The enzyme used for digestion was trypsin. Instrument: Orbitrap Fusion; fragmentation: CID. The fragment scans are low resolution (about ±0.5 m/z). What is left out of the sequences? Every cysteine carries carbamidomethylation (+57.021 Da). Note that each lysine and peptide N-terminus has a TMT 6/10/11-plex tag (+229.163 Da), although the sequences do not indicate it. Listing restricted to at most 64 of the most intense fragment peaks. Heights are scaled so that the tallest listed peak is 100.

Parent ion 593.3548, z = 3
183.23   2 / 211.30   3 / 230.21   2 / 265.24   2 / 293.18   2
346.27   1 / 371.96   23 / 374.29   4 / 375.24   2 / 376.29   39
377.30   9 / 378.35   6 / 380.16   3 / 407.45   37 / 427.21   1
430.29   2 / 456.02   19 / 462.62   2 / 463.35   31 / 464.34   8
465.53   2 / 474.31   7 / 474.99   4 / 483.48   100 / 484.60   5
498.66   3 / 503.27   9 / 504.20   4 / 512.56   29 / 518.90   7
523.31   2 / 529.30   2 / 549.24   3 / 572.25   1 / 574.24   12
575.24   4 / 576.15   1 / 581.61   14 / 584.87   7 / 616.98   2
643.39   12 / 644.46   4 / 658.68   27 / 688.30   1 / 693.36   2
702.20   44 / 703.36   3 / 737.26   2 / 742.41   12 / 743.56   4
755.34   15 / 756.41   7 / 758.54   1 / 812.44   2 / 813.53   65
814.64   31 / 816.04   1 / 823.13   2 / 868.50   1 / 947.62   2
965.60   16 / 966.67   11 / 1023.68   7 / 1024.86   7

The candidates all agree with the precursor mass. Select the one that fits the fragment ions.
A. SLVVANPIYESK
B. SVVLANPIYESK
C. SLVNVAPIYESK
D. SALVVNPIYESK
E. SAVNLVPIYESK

Option C.

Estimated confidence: firm
Fragment annotation: 371.96 is b5++, 376.29 is y1, 377.30 is y1 iso1, 407.45 is b6++, 430.29 is b2, 456.02 is b7++, 463.35 is y2, 464.34 is y2 iso1, 474.31 is y6-H2O++, 483.48 is y6++, 503.27 is b8-H2O++, 512.56 is b8++, 518.90 is y7++, 529.30 is b3, 584.87 is b9-H2O++, 643.39 is b4, 644.46 is b4 iso1, 658.68 is b10++, 702.20 is b11++, 742.41 is b5, 743.56 is b5 iso1, 755.34 is y4, 756.41 is y4 iso1, 813.53 is b6, 814.64 is b6 iso1, 965.60 is y6, 966.67 is y6 iso1, 1023.68 is b8